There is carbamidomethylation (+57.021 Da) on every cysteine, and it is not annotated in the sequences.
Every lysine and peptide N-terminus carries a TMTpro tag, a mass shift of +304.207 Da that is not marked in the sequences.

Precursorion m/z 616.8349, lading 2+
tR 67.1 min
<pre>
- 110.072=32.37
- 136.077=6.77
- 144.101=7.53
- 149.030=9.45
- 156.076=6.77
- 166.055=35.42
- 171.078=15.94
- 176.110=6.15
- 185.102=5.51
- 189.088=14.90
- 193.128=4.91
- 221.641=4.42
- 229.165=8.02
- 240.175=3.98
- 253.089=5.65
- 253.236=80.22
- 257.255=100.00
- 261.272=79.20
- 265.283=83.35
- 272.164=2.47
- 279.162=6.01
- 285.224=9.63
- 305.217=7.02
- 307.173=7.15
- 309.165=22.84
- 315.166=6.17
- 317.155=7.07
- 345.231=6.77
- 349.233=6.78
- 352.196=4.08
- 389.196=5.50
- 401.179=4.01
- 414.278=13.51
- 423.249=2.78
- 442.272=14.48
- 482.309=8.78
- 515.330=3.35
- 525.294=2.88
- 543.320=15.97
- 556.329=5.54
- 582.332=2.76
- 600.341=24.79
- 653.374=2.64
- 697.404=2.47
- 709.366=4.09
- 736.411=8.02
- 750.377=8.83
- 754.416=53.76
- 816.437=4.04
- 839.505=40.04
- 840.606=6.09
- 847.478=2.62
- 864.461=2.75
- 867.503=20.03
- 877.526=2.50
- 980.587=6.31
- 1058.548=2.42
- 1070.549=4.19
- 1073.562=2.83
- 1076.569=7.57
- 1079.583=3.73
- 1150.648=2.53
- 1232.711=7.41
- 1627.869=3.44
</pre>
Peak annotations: b5 754.416, a6 839.505, y1 166.055, immonium H 110.072, b3 600.341, b6 867.503, b2 543.320, y2-CH4SO 189.088, b1 442.272, a1 414.278, b5-H2O 736.411, cleaved tag 305.217, b7 980.587, y2 253.089, a2 515.330, b3-H2O 582.332, b4 697.404
Matches:
  HTGPGILSM[+15.9949]: 70%
  HTGPGLLSM[+15.9949]: 25%
I/L variants: identical fragment masses.
Neutral mass: 1231.655 Da

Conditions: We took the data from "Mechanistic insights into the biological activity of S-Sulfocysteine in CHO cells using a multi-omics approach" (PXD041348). The sample was taken from Cricetulus griseus. Conditions of this sample: run type: fraction series; strain: CHO-K1 GS; material: cells; extract: tryptic peptides, high pH reversed-phase fraction; fraction: fraction 2. The digest was prepared with trypsin. The measurements were made on timsTOF Pro.